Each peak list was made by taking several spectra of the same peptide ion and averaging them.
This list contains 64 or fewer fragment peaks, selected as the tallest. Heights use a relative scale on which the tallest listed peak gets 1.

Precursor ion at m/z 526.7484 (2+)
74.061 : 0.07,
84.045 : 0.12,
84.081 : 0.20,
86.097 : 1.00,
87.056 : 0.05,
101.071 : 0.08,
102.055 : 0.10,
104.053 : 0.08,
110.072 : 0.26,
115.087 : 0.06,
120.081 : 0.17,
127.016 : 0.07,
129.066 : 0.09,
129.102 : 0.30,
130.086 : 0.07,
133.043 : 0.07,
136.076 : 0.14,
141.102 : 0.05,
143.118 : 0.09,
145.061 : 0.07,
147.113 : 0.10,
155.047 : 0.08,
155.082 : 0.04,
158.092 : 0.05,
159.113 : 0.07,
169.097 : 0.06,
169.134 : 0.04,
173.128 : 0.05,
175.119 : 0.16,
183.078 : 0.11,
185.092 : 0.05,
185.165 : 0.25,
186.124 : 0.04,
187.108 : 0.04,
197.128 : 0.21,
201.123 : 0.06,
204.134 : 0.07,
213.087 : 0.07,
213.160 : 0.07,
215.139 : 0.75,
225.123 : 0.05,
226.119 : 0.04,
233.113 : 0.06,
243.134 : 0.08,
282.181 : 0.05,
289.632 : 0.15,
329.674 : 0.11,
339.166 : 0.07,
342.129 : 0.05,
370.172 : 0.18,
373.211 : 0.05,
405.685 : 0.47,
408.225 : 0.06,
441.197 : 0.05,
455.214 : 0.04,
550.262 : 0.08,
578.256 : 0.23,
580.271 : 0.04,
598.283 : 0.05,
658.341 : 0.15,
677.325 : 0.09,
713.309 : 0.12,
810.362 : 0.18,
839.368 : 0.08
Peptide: EIPDEVHVD - firm, 99%
Modifications: none
Chemical formula: C45H69N11O18
Monoisotopic mass: 1051.4822 Da
Share of listed intensity explained: 51%
Protein's organism: Escherichia coli
Assigned peaks:
74.061 : 0.07 "?",
84.045 : 0.12 "imm(E-H2O)",
84.081 : 0.20 "?",
86.097 : 1.00 "imm(L/I)",
87.056 : 0.05 "?",
101.071 : 0.08 "?",
102.055 : 0.10 "a1",
104.053 : 0.08 "?",
110.072 : 0.26 "imm(H)",
115.087 : 0.06 "?",
120.081 : 0.17 "?",
127.016 : 0.07 "?",
129.066 : 0.09 "?",
129.102 : 0.30 "?",
130.086 : 0.07 "?",
133.043 : 0.07 "?",
136.076 : 0.14 "?",
141.102 : 0.05 "?",
143.118 : 0.09 "?",
145.061 : 0.07 "?",
147.113 : 0.10 "?",
155.047 : 0.08 "?",
155.082 : 0.04 "?",
158.092 : 0.05 "?",
159.113 : 0.07 "?",
169.097 : 0.06 "?",
169.134 : 0.04 "?",
173.128 : 0.05 "?",
175.119 : 0.16 "?",
183.078 : 0.11 "?",
185.092 : 0.05 "int. PD-CO",
185.165 : 0.25 "?",
186.124 : 0.04 "?",
187.108 : 0.04 "?",
197.128 : 0.21 "?",
201.123 : 0.06 "?",
204.134 : 0.07 "?",
213.087 : 0.07 "int. PD",
213.160 : 0.07 "?",
215.139 : 0.75 "a2",
225.123 : 0.05 "b2-H2O",
226.119 : 0.04 "y4-H2O++",
233.113 : 0.06 "y2",
243.134 : 0.08 "b2",
282.181 : 0.05 "?",
289.632 : 0.15 "?",
329.674 : 0.11 "?",
339.166 : 0.07 "?",
342.129 : 0.05 "int. PDE",
370.172 : 0.18 "y3",
373.211 : 0.05 "?",
405.685 : 0.47 "y7++",
408.225 : 0.06 "?",
441.197 : 0.05 "int. PDEV",
455.214 : 0.04 "b4",
550.262 : 0.08 "?",
578.256 : 0.23 "int. PDEVH",
580.271 : 0.04 "y5-H2O",
598.283 : 0.05 "y5",
658.341 : 0.15 "?",
677.325 : 0.09 "int. PDEVHV",
713.309 : 0.12 "y6",
810.362 : 0.18 "y7",
839.368 : 0.08 "?"

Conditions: The origin of the sample is Escherichia coli. Method used for fragmentation: HCD.